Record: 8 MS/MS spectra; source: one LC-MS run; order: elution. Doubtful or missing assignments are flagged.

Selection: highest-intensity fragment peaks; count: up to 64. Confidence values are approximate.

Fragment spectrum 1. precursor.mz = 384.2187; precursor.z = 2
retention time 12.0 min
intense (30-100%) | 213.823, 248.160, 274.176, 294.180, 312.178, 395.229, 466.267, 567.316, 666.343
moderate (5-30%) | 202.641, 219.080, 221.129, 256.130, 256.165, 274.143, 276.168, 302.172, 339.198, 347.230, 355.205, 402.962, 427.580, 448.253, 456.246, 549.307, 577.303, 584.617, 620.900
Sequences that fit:
1. LSTAFTK (confidence 95%)
Formula: C35H58N8O11 | Explained intensity: 39% | Backbone bonds with an ion: 4 of 6 | Protein's organism: Homo sapiens
Marked peaks: y2 = 248.16, a3 = 274.18, b3 = 302.17, y3 = 395.23, y4-H2O = 448.25, y4 = 466.27, y5-H2O = 549.31, y5 = 567.32

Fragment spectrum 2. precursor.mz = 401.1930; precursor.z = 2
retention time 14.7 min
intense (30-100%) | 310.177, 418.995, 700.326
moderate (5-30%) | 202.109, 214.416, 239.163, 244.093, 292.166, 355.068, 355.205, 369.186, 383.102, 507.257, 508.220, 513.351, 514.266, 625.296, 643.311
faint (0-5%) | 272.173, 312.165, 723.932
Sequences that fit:
1. TGEGFYK (confidence 95%)
Formula: C37H52N8O12 | Explained intensity: 40% | Backbone bonds with an ion: 4 of 6 | Protein's organism: Homo sapiens
Marked peaks: internal-GEG = 244.09, y2-H2O = 292.17, y2 = 310.18, y4 = 514.27, y5-H2O = 625.30, y5 = 643.31, y6 = 700.33

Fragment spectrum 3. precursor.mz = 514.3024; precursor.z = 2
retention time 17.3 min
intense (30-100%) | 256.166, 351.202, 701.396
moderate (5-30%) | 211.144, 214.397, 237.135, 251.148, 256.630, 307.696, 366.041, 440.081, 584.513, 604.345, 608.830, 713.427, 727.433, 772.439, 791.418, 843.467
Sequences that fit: not identified

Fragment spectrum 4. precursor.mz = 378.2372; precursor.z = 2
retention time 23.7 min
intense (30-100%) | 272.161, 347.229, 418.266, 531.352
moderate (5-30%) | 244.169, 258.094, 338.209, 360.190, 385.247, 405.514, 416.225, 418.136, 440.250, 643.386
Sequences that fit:
1. [Gln->pyro-Glu]-QILATVK (confidence 45%)
2. [Gln->pyro-Glu]-QIIATVK (confidence 45%)
I/L variants: identical fragment masses.
Marked peaks, assuming the first: internal-ATV = 272.16, b3 = 338.21, y3 = 347.23, internal-LATV = 385.25, y4 = 418.27, y5 = 531.35

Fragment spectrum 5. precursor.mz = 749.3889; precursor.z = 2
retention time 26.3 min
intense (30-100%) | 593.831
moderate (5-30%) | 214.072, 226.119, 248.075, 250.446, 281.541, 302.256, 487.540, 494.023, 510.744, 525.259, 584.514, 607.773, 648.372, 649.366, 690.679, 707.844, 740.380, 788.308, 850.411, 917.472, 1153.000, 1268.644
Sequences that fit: none found

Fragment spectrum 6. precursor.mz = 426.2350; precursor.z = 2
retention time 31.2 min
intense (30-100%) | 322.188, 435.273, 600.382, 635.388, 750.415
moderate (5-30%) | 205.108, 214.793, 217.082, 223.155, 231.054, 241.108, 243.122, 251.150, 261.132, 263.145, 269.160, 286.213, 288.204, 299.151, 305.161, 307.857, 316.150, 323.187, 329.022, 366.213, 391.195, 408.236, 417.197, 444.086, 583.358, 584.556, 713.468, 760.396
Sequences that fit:
1. TDLSIFR (confidence 55%)
Marked peaks: b2 = 217.08, y2-NH3 = 305.16, internal-DLS = 316.15, y2 = 322.19, b4 = 417.20, y3 = 435.27, y5 = 635.39, y6 = 750.42

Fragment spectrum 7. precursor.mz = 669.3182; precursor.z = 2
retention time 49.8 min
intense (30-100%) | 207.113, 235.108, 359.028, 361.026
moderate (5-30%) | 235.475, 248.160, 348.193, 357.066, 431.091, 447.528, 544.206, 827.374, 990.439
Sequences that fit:
1. YALYDATYETK (confidence 90%)
Formula: C62H88N12O21 | Explained intensity: 46% | Backbone bonds with an ion: 4 of 10
Marked peaks: a2 = 207.11, b2 = 235.11, y2 = 248.16, b3 = 348.19, y7 = 827.37, y8 = 990.44

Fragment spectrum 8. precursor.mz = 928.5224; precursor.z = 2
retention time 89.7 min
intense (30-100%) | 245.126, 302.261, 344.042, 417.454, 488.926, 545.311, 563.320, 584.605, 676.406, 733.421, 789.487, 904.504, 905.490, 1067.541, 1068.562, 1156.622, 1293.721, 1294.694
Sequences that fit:
1. KAYTVLLYGNGPGYVLK (confidence 90%)
Formula: C89H138N20O23 | Explained intensity: 44% | Backbone bonds with an ion: 5 of 16
Marked peaks: b5-H2O = 545.31, b5 = 563.32, b6 = 676.41, y7 = 733.42, b7 = 789.49, y9 = 904.50, y10 = 1067.54, y12 = 1293.72

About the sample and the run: Sample origin: Homo sapiens. The sample: strain: HepG2; material: cells; health: hepatoblastoma; genotype: SIRT1 knockout; extract: lysine lactylation peptide enrichment (pan anti-Kla). The proteins had been digested by trypsin. Note that the data were acquired on Q Exactive HF with HCD fragmentation.